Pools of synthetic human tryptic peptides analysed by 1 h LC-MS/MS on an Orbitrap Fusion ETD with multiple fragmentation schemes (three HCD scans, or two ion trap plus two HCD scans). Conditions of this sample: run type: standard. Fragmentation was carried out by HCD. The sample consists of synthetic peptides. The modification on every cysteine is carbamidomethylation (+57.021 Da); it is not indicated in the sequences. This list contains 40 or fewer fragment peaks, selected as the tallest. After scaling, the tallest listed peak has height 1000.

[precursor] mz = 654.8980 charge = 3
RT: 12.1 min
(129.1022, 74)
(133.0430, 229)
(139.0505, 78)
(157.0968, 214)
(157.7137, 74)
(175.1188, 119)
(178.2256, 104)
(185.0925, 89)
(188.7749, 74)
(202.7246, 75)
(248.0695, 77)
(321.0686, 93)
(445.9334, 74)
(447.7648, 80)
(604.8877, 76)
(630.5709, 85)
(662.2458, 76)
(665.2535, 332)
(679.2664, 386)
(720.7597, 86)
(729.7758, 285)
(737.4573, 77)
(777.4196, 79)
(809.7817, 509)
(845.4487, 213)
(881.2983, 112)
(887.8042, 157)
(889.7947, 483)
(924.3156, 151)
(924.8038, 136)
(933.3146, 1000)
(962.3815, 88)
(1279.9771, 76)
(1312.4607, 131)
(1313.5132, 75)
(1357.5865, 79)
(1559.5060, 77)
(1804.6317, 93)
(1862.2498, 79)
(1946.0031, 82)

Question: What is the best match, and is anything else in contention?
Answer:
- PSCCESSCCRPSCCR	secure

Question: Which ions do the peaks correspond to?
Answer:
imm(C(cam)) 133.04
a2 157.10
y1 175.12
b2 185.09
int. SC 248.07
int. CC 321.07
y5-NH3 662.25
y10++ 665.25
y5 679.27
y11-H2O++ 720.76
y11++ 729.78
y12++ 809.78
y13-NH3++ 881.30
y13++ 889.79
y14-H2O++ 924.32
y14-NH3++ 924.80
y14++ 933.31
y10-NH3 1312.46

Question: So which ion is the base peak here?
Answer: You are looking at y14++ at m/z 933.3146, which corresponds to the last 14 residues (SCCESSCCRPSCCR), charge 2+.

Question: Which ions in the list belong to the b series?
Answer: b2.